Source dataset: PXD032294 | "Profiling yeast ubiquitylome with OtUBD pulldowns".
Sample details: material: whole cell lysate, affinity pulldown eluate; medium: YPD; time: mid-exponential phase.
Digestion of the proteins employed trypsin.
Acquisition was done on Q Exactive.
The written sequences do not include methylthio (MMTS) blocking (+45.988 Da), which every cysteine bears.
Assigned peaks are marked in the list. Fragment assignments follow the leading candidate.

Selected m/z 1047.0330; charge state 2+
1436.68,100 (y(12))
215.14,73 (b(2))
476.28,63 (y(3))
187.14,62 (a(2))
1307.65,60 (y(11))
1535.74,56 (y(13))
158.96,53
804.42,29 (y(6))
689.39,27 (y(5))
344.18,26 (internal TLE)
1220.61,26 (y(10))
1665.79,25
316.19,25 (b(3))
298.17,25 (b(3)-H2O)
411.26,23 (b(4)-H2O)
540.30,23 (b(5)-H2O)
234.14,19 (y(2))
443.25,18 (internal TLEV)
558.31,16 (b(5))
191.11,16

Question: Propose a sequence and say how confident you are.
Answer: {"TITLEVESSDTIDNVK[GG]SK": 0.90}

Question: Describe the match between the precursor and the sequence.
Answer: -1.0 ppm, based on a calculated m/z of 1047.0341.